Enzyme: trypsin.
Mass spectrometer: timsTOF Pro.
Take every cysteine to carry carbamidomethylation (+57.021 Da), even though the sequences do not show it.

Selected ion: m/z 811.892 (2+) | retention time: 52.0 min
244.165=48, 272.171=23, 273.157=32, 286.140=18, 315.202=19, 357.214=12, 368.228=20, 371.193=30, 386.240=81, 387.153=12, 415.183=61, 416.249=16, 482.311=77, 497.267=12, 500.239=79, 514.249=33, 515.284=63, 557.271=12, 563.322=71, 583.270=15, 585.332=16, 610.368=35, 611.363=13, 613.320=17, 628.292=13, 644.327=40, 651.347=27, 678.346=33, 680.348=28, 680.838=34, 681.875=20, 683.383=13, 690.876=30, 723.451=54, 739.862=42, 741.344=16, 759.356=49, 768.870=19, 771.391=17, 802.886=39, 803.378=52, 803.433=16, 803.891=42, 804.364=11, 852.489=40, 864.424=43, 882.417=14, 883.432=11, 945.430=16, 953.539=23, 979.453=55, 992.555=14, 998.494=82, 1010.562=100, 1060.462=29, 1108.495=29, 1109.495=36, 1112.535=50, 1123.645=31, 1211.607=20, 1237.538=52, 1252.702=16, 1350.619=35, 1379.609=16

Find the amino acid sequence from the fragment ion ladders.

Precursor (2+) at m/z 811.892: neutral mass 1621.769 Da.

y series, read from the C-terminus, starting from water plus a proton (19.018):
y2 244.165: +225.147 = a gap consistent with K + P
y3 315.202: +71.037 = A
y4 416.249: +101.047 = T
y5 563.322: +147.073 = F
y6 678.346: +115.024 = D
y7 864.424: +186.078 = W
y8 979.453: +115.029 = D
y9 1108.495: +129.042 = E
y10 1237.538: +129.043 = E
y11 1350.619: +113.081 = L/I
Subtracting the last y ion from MH+: 272.16 = unidentified residues

The b series goes from the N-terminus, and its starting value is a proton (1.007):
b(n) 273.157: +272.150 = unidentified residues
b(n) 386.240: +113.083 = L/I
b(n) 515.284: +129.044 = E
b(n) 644.327: +129.043 = E
b(n) 759.356: +115.029 = D
b(n) 945.430: +186.074 = W
b(n) 1060.462: +115.032 = D
b(n) 1379.609: +319.147 = a gap consistent with R + Y
How far from the last b ion to MH+ minus water? 225.16 = a gap consistent with K + P

The steps fix {272.150}LEEDWDFTA{225.147}, where a mass stands for residues that they leave open. Leu and Ile weigh the same, so both are written L.

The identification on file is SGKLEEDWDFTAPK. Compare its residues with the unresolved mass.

SGK accounts for the 272.150 gap (calc. 272.148).
PK accounts for the 225.147 gap (calc. 225.148).
Calculated mass 1621.762 Da; observed 1621.769 Da.

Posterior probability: 0.99
Marked peaks: [(244.165, "y_2"), (273.157, "b_3"), (315.202, "y_3"), (368.228, "b_4-H2O"), (386.240, "b_4"), (416.249, "y_4"), (497.267, "b_5-H2O"), (515.284, "b_5"), (563.322, "y_5"), (644.327, "b_6"), (678.346, "y_6"), (739.862, "y_12^2"), (741.344, "b_7-H2O"), (759.356, "b_7"), (802.886, "precursor-H2O^2"), (803.378, "precursor-NH3^2"), (864.424, "y_7"), (945.430, "b_8"), (979.453, "y_8"), (1060.462, "b_9"), (1108.495, "y_9"), (1109.495, "y_9 M+1"), (1237.538, "y_10"), (1350.619, "y_11"), (1379.609, "b_12")]